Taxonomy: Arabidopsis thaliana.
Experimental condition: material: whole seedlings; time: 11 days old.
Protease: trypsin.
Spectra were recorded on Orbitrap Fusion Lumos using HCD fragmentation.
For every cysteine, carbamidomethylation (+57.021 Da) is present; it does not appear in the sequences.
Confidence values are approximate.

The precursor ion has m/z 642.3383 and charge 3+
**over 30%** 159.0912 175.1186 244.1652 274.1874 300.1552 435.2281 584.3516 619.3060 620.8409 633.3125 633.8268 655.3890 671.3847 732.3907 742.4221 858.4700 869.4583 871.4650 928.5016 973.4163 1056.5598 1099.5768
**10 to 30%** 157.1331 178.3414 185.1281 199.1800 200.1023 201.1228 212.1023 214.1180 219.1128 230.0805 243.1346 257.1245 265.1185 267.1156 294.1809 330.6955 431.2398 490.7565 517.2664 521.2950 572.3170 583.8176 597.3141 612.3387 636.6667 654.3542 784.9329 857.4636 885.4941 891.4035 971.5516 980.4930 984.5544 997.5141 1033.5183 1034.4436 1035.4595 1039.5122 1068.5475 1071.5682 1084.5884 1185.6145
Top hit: RSLNTVWAQHLSEEVR (very high)
Mods: none | Formula: C83H133N27O26 | Error: +0.8 ppm | Backbone bonds with an ion: 9 of 15 | Measured neutral mass: 1923.993 Da | Order taken from the database: R1-T5, S12-E14
Annotation:
ion	m/z
imm(W)	159.0912
y1	175.1186
y2	274.1874
y7(2+)	435.2281
b5	572.3170
b10(2+)	597.3141
y5	619.3060
prec-NH3(3+)	636.6667
b6-NH3	654.3542
b6	671.3847
y6	732.3907
b7	857.4636
b8	928.5016
y8	997.5141
b9	1056.5598
y9	1068.5475